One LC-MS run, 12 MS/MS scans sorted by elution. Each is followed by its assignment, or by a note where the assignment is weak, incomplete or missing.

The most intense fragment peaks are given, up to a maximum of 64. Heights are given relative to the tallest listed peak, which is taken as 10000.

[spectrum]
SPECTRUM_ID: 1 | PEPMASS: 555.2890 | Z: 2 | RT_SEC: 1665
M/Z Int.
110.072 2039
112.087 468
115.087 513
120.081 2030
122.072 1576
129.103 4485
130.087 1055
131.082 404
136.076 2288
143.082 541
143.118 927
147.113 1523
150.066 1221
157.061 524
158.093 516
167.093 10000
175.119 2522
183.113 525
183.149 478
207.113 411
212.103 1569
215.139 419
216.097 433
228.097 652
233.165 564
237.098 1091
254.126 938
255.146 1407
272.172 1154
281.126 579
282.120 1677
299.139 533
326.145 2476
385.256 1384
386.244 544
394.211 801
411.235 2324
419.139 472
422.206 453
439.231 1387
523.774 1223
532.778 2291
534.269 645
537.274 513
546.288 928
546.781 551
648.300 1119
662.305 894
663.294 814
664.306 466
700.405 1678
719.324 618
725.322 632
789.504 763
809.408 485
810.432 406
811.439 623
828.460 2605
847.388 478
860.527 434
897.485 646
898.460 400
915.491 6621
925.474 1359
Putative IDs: {"H[Carbamidomethyl]SQSVEIPR": "50%", "[Carbamidomethyl]-HSQSVEIPR": "35%"}
Annotated peaks for the first candidate:
| m/z | ion |
|---|---|
| 110.07 | imm(H) |
| 112.09 | imm(R-17) |
| 158.09 | y1-17 |
| 167.09 | a1 |
| 175.12 | y1 |
| 216.10 | int SQ |
| 254.13 | a2 |
| 255.15 | y2-17 |
| 272.17 | y2 |
| 282.12 | b2 |
| 385.26 | y3 |
| 546.29 | precursor-18^2+ |
| 546.78 | precursor-17^2+ |
| 700.41 | y6 |
| 725.32 | b6 |
| 811.44 | y7-17 |
| 828.46 | y7 |
| 897.49 | y8-18 |
| 898.46 | y8-17 |
| 915.49 | y8 |

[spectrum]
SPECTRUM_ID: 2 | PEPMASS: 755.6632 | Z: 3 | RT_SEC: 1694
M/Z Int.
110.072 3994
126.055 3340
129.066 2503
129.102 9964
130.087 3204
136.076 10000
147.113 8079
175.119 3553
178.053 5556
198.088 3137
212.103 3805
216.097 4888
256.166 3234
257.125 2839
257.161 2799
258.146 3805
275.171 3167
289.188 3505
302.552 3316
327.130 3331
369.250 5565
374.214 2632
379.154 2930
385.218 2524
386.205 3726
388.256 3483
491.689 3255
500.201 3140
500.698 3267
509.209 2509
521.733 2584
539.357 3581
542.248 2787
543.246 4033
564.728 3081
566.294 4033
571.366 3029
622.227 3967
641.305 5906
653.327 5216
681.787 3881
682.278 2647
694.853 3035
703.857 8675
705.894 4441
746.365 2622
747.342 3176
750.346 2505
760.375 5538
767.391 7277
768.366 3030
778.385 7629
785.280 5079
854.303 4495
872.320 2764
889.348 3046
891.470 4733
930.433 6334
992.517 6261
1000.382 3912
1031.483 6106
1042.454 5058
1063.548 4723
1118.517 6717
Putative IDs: {"QGDNHSYSQQSTYNSYQQK isolated at M+2": "99%"}
Annotated peaks:
| m/z | ion |
|---|---|
| 110.07 | imm(H) |
| 129.10 | y1-18 |
| 130.09 | y1-17 |
| 136.08 | imm(Y) |
| 147.11 | y1 |
| 257.16 | y2-18 |
| 258.15 | y2-17 |
| 275.17 | y2 |
| 385.22 | y3-18 |
| 386.21 | y3-17 |
| 500.20 | b9-18^2+ |
| 500.70 | b9-17^2+ |
| 509.21 | b9^2+ |
| 564.73 | b10-17^2+ |
| 566.29 | y4 |
| 622.23 | b6-17 |
| 653.33 | y5 |
| 750.35 | y6-17 |
| 785.28 | b7-17 |
| 872.32 | b8-17 |
| 889.35 | b8 |
| 930.43 | y7 |
| 1000.38 | b9-17 |
| 1031.48 | y8 |
| 1118.52 | y9 |

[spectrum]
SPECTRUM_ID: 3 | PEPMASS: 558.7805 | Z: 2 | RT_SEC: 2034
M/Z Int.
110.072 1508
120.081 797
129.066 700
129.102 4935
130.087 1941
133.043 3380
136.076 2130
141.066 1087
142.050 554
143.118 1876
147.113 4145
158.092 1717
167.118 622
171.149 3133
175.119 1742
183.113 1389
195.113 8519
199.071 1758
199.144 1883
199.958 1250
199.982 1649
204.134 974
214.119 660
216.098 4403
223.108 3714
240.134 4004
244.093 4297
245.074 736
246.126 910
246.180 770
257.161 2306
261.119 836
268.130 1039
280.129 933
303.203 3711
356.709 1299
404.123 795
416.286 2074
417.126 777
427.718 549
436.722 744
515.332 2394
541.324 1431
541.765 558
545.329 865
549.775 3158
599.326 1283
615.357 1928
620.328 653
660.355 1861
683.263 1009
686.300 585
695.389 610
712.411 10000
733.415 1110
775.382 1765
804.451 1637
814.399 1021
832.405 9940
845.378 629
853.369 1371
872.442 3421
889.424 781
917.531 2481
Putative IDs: {"[Carbamidomethyl]-QVGDDEIGVK": "70%"}
Annotated peaks:
| m/z | ion |
|---|---|
| 129.10 | y1-18 |
| 130.09 | y1-17 |
| 147.11 | y1 |
| 158.09 | a1 |
| 246.18 | y2 |
| 257.16 | a2 |
| 268.13 | b2-17 |
| 303.20 | y3 |
| 416.29 | y4 |
| 417.13 | int GDDE |
| 545.33 | y5 |
| 549.78 | precursor-18^2+ |
| 660.36 | y6 |
| 683.26 | b6-18 |
| 775.38 | y7 |
| 814.40 | y8-18 |
| 832.41 | y8 |
| 853.37 | b8-18 |

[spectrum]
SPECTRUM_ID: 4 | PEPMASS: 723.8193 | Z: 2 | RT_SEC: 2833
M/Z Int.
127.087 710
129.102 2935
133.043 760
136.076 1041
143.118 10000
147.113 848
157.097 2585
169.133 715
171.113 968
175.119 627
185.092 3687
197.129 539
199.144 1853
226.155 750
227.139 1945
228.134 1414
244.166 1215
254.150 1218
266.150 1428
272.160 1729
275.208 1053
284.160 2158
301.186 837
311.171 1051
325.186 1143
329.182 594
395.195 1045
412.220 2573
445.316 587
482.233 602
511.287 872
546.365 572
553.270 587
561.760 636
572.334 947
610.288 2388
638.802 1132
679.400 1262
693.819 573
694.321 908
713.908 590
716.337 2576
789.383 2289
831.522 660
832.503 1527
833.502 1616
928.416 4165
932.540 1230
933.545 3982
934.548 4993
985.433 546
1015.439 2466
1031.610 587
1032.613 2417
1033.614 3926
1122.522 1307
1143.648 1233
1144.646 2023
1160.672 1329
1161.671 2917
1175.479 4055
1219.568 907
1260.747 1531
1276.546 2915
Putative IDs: unassigned

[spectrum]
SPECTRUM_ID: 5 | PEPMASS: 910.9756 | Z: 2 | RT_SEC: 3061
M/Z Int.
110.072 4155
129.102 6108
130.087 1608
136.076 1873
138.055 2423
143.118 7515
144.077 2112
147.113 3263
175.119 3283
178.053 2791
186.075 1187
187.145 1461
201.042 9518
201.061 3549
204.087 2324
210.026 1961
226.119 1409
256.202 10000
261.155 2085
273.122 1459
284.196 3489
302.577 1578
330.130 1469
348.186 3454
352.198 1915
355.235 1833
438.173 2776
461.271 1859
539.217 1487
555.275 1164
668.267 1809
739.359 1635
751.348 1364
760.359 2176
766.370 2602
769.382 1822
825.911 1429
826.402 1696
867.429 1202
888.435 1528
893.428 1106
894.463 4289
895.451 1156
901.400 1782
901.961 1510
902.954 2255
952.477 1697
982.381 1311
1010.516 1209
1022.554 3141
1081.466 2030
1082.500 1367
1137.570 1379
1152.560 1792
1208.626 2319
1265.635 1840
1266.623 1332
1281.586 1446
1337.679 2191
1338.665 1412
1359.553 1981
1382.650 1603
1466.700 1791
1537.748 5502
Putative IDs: {"[Carbamidomethyl]-LIAEEADKKYEEVAR": "75%"}
Annotated peaks:
| m/z | ion |
|---|---|
| 136.08 | imm(Y) |
| 143.12 | a1 |
| 175.12 | y1 |
| 256.20 | a2 |
| 284.20 | b2 |
| 330.13 | int AEE |
| 355.24 | b3 |
| 760.36 | y13-18^2+ |
| 766.37 | y6 |
| 769.38 | y13^2+ |
| 825.91 | y14^2+ |
| 894.46 | y7 |
| 901.96 | precursor-18^2+ |
| 1022.55 | y8 |
| 1137.57 | y9 |
| 1208.63 | y10 |
| 1337.68 | y11 |
| 1466.70 | y12 |
| 1537.75 | y13 |

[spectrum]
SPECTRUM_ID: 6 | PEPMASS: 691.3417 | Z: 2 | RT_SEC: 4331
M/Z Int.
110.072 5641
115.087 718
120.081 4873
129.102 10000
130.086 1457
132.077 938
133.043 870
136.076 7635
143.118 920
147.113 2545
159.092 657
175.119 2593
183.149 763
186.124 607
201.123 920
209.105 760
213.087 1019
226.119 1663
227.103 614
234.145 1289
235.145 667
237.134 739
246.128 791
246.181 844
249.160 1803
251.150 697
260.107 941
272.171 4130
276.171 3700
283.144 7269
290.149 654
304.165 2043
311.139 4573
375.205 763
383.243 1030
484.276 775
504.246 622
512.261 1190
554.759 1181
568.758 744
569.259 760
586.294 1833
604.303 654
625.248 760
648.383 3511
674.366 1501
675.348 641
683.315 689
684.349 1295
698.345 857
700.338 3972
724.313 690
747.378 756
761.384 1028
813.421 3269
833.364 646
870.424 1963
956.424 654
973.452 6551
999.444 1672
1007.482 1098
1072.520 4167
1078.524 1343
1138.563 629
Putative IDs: {"[Carbamidomethyl]-VFAHWWDHVK": "45%"}
Annotated peaks:
| m/z | ion |
|---|---|
| 110.07 | imm(H) |
| 120.08 | imm(F) |
| 129.10 | a1 |
| 130.09 | y1-17 |
| 147.11 | y1 |
| 159.09 | imm(W) |
| 246.18 | y2 |
| 276.17 | a2 |
| 304.17 | b2 |
| 375.21 | b3 |
| 383.24 | y3 |
| 504.25 | y7^2+ |
| 512.26 | b4 |
| 568.76 | b8^2+ |
| 569.26 | b8^2+ M+1 |
| 625.25 | int HWWD |
| 684.35 | y5 |
| 698.35 | b5 |
| 870.42 | y6 |
| 999.44 | b7 |
| 1007.48 | y7 |
| 1078.52 | y8 |

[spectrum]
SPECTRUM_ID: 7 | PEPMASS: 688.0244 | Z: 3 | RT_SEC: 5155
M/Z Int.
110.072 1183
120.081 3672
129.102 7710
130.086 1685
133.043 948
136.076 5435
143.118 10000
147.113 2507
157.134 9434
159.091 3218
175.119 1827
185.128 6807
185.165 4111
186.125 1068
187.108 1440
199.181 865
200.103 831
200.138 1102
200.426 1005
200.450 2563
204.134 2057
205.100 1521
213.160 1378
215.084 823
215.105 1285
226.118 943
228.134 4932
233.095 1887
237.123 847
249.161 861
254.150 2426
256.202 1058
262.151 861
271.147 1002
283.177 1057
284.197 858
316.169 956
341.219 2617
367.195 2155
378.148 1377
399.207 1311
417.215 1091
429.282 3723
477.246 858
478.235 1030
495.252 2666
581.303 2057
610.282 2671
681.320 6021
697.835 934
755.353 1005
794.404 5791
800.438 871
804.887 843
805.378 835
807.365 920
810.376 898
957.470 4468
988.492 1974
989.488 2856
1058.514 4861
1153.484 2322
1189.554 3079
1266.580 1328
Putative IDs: {"[Carbamidomethyl]-LGLIVDKIDNNNDGYVSR": "70%"}
Annotated peaks:
| m/z | ion |
|---|---|
| 136.08 | imm(Y) |
| 143.12 | a1 |
| 175.12 | y1 |
| 200.14 | a2 |
| 228.13 | b2 |
| 262.15 | y2 |
| 284.20 | int GLI |
| 341.22 | b3 |
| 581.30 | y5 |
| 697.84 | y12^2+ |
| 755.35 | y13^2+ |
| 804.89 | y14^2+ |
| 810.38 | y7 |
| 1153.48 | y10 |
| 1266.58 | y11 |

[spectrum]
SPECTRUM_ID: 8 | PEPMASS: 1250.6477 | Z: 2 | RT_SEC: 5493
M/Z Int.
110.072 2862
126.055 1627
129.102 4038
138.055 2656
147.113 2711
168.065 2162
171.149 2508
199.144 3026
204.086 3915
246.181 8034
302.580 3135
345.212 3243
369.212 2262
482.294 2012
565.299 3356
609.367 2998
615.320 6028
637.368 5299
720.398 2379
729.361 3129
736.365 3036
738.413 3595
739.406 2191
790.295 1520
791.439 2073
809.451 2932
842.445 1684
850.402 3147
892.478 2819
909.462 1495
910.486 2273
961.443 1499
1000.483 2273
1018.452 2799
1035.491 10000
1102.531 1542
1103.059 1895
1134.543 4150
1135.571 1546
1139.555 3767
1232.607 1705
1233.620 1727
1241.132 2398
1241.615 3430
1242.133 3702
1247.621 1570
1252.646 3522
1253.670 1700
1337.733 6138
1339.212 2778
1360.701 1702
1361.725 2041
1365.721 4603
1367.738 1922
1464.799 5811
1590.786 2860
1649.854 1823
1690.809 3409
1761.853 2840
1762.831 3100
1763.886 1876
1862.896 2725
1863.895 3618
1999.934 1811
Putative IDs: {"VVSTLHTATGGDLLVGQNGNGFDVK isolated at M+1": "99%"}
Annotated peaks:
| m/z | ion |
|---|---|
| 110.07 | imm(H) |
| 129.10 | y1-18 |
| 147.11 | y1 |
| 171.15 | a2 |
| 199.14 | b2 |
| 246.18 | y2 |
| 369.21 | b4-18 |
| 482.29 | b5-18 |
| 565.30 | y5 |
| 609.37 | a6 |
| 615.32 | y12-18^2+ |
| 637.37 | b6 |
| 720.40 | b7-18 |
| 729.36 | y14-18^2+ |
| 736.37 | y7 |
| 738.41 | b7 |
| 791.44 | b8-18 |
| 809.45 | b8 |
| 850.40 | y8 |
| 892.48 | b9-18 |
| 910.49 | b9 |
| 961.44 | y9-17 |
| 1000.48 | y20^2+ |
| 1018.45 | y10-17 |
| 1035.49 | y10 |
| 1134.54 | y11 |
| 1139.56 | b12 |
| 1241.13 | precursor-18^2+ |
| 1241.62 | precursor-17^2+ |
| 1247.62 | y12 |
| 1252.65 | b13 |
| 1337.73 | a14 |
| 1360.70 | y13 |
| 1365.72 | b14 |
| 1464.80 | b15 |
| 1649.85 | b17 |
| 1690.81 | y17 |
| 1761.85 | y18 |
| 1763.89 | b18 |
| 1862.90 | y19 |
| 1863.90 | y19 M+1 |
| 1999.93 | y20 |

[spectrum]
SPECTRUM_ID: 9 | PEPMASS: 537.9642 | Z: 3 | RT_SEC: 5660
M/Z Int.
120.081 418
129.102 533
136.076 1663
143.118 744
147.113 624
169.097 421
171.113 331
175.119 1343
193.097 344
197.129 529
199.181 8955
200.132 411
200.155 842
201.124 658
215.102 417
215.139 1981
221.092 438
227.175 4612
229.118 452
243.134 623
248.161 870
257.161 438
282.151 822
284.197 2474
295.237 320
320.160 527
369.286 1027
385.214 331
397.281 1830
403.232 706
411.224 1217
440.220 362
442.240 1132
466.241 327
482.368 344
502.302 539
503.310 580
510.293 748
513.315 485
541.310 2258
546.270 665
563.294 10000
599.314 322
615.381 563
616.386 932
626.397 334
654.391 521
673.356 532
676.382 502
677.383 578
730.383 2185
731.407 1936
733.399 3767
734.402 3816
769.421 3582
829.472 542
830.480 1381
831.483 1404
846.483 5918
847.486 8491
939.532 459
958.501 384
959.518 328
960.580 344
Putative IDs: {"[Carbamidomethyl]-IRDVIDLGYVYTK": "55%", "IRD[Carbamidomethyl]VIDLGYVYTK": "20%"}
Annotated peaks for the first candidate:
| m/z | ion |
|---|---|
| 129.10 | y1-18 |
| 136.08 | imm(Y) |
| 143.12 | a1 |
| 147.11 | y1 |
| 171.11 | b1 |
| 248.16 | y2 |
| 320.16 | int GYV |
| 385.21 | b6^2+ |
| 411.22 | y3 |
| 442.24 | b3 |
| 510.29 | y4 |
| 513.32 | a4 |
| 541.31 | b4 |
| 626.40 | a5 |
| 654.39 | b5 |
| 673.36 | y5 |
| 730.38 | y6 |
| 769.42 | b6 |
| 939.53 | b8 |

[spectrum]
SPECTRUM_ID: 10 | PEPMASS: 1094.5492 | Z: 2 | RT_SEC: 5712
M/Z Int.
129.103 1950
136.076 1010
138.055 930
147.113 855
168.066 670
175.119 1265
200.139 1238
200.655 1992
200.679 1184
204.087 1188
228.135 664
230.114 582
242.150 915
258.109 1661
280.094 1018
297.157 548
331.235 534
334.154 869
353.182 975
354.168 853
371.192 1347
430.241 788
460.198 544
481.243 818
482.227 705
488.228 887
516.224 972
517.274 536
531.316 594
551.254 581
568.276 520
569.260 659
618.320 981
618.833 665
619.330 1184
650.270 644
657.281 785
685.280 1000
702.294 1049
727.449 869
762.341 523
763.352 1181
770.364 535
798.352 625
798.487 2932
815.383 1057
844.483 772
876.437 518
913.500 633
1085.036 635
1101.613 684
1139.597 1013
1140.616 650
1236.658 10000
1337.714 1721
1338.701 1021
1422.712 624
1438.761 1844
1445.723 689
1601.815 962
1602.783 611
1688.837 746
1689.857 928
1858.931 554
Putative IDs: {"QEIQSYTTPPEDAPTGLLAR isolated at M+1": "99%"}
Annotated peaks:
| m/z | ion |
|---|---|
| 136.08 | imm(Y) |
| 175.12 | y1 |
| 230.11 | a2 |
| 242.15 | int IQ |
| 258.11 | b2 |
| 353.18 | b3-18 |
| 354.17 | b3-17 |
| 371.19 | b3 |
| 481.24 | b4-18 |
| 482.23 | b4-17 |
| 568.28 | b5-18 |
| 569.26 | b5-17 |
| 618.83 | y12^2+ |
| 619.33 | y12^2+ M+1 |
| 727.45 | y7 |
| 798.49 | y8 |
| 913.50 | y9 |
| 1085.04 | precursor-18^2+ |
| 1139.60 | y11 |
| 1236.66 | y12 |
| 1337.71 | y13 |
| 1438.76 | y14 |
| 1601.82 | y15 |
| 1688.84 | y16 |

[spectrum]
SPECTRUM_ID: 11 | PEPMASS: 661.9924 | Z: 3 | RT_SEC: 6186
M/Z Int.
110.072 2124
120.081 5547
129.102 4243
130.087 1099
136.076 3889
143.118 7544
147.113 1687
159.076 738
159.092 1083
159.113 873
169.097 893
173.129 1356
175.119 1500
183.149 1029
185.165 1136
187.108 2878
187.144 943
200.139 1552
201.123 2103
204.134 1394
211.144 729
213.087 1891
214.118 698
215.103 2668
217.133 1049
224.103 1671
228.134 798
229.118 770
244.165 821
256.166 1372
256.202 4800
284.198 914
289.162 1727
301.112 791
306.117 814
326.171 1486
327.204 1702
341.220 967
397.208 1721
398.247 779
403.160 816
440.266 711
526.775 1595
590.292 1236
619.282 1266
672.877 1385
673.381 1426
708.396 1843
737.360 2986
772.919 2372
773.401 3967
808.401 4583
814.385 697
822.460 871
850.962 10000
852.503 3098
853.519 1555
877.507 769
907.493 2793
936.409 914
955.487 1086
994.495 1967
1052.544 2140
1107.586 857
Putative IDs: {"LPDLPIHNFTTDWNDGK isolated at M+1": "80%"}
Annotated peaks:
| m/z | ion |
|---|---|
| 110.07 | imm(H) |
| 120.08 | imm(F) |
| 129.10 | y1-18 |
| 130.09 | y1-17 |
| 147.11 | y1 |
| 159.09 | imm(W) |
| 183.15 | a2 |
| 187.11 | y2-17 |
| 204.13 | y2 |
| 211.14 | b2 |
| 326.17 | b3 |
| 619.28 | y5 |
| 936.41 | y8 |

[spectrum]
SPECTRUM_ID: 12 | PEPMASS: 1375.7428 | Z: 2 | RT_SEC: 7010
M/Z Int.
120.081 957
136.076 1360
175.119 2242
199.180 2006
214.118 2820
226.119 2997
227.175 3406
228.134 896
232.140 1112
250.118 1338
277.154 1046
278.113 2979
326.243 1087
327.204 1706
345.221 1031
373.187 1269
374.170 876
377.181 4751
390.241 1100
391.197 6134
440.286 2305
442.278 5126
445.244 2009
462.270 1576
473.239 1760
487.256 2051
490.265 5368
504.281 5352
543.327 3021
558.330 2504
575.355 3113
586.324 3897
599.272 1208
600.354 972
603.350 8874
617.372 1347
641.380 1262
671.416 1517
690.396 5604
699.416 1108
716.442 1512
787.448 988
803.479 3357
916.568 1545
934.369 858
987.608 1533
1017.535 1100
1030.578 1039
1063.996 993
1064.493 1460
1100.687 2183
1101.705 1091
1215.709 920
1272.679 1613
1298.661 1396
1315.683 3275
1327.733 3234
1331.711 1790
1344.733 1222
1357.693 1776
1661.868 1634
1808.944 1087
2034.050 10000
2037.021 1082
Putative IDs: {"LIVNYIPQFSTEEDLALIFTPIGR isolated at M+1": "99%"}
Annotated peaks:
| m/z | ion |
|---|---|
| 120.08 | imm(F) |
| 136.08 | imm(Y) |
| 175.12 | y1 |
| 199.18 | a2 |
| 214.12 | int VN |
| 226.12 | int PQ |
| 227.18 | b2 |
| 232.14 | y2 |
| 250.12 | int NY-28 |
| 277.15 | int YI |
| 278.11 | int NY |
| 326.24 | b3 |
| 327.20 | int IVN |
| 345.22 | y3 |
| 373.19 | int PQF |
| 377.18 | int VNY |
| 391.20 | int NYI |
| 440.29 | b4 |
| 442.28 | y4 |
| 490.27 | int IVNY |
| 543.33 | y5 |
| 575.36 | a5 |
| 586.32 | b5-17 |
| 603.35 | b5 |
| 690.40 | y6 |
| 699.42 | b6-17 |
| 716.44 | b6 |
| 803.48 | y7 |
| 916.57 | y8 |
| 987.61 | y9 |
| 1017.54 | y18^2+ |
| 1100.69 | y10 |
| 1215.71 | y11 |
| 1327.73 | y12-17 |
| 1344.73 | y12 |
| 1661.87 | y15 |
| 1808.94 | y16 |
| 2034.05 | y18 |

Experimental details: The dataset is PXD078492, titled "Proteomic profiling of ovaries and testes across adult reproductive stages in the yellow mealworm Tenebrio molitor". Source species: Tenebrio molitor. The sample: material: ovary; time: 1 days post-eclosion. Protease: trypsin. Spectra were acquired by HCD fragmentation; the instrument was Q Exactive HF.